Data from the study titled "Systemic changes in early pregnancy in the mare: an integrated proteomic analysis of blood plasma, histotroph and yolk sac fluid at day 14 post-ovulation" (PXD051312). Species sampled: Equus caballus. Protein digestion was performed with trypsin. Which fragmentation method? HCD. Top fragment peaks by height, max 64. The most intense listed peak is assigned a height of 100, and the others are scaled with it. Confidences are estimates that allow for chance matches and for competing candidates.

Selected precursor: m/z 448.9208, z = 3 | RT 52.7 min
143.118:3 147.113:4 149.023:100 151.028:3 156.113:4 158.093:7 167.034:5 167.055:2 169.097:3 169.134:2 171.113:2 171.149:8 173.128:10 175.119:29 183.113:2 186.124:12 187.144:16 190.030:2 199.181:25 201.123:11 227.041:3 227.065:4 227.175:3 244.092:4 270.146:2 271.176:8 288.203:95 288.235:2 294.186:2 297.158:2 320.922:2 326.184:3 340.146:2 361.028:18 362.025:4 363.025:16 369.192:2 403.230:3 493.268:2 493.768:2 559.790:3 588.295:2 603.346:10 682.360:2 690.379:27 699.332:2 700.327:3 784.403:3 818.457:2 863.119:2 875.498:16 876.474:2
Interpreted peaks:
| m/z | ion |
|---|---|
| 175.119 | y1 +R |
| 288.203 | y2 +I |
| 403.230 | y3 +D |
| 603.346 | y5 +SL |
| 690.379 | y6 +S |
| 875.498 | y8 +GK |
| 559.790 | y10++ +DQ |
| 227.175 | b2 +LL |
| 158.093 | y1-NH3 |
| 271.176 | y2-NH3 |
| 493.768 | y9-NH3++ |
| 199.181 | a2 |
| 173.128 | internal SL-CO |
| 183.113 | internal SL-H2O |
| 186.124 | internal GK |
| 201.123 | internal SL |
| 244.092 | internal DQ |
Sequences that fit:
#1 LLDQGKSSLDIR	99%
Modified residues: none
Calculated mass: 1343.7409 Da
Mass error: -0.2 ppm
Matched intensity: 53%
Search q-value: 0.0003
Species: Equus caballus
Observed mass: 1343.741 Da
Stretches of unproven order: D3-Q4, G5-K6, S8-L9